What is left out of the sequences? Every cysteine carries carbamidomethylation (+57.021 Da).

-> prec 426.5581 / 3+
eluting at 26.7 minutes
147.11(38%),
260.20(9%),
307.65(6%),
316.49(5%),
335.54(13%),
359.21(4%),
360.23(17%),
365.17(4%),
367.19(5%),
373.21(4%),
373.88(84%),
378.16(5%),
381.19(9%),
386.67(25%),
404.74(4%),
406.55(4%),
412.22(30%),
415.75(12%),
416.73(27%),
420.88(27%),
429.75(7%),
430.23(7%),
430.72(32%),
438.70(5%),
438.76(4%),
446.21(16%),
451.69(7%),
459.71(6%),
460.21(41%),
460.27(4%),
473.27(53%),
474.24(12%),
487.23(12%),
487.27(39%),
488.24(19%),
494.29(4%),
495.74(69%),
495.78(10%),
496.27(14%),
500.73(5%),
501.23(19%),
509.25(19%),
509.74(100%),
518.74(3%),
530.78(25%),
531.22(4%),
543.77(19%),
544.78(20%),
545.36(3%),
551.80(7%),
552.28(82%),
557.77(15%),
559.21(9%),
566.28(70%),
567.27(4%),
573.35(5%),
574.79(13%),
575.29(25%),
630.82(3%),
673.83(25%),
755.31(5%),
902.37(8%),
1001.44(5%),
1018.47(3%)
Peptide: [Carbamyl]-DDREGRFVLK - 40%; else other - 60%
Precursor neutral mass: 1276.652 Da
Annotated peaks: [(147.11, "y1 +K"), (260.20, "y2 +L"), (360.23, "y6 2+"), (335.54, "y8 3+ +RE"), (373.88, "y9 3+ +D"), (559.21, "b4"), (386.67, "b6 2+ +GR"), (460.21, "b7 2+ +F"), (1018.47, "b8 +V"), (509.74, "b8 2+"), (566.28, "b9 2+ +L"), (494.29, "y8-NH3 2+"), (551.80, "y9-NH3 2+"), (755.31, "b6-NH3"), (378.16, "b6-NH3 2+"), (902.37, "b7-NH3"), (451.69, "b7-NH3 2+"), (1001.44, "b8-NH3"), (500.73, "b8-H2O 2+"), (501.23, "b8-NH3 2+"), (557.77, "b9-NH3 2+"), (531.22, "a4"), (420.88, "precursor-NH3 3+"), (460.27, "internal GRFV")]

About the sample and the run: The study's record names Homo sapiens and Mus musculus. Sample details: genotype: JMJD5 catalytically dead mutant. The proteins had been digested by trypsin. Recorded with HCD fragmentation (instrument: Orbitrap Fusion Lumos).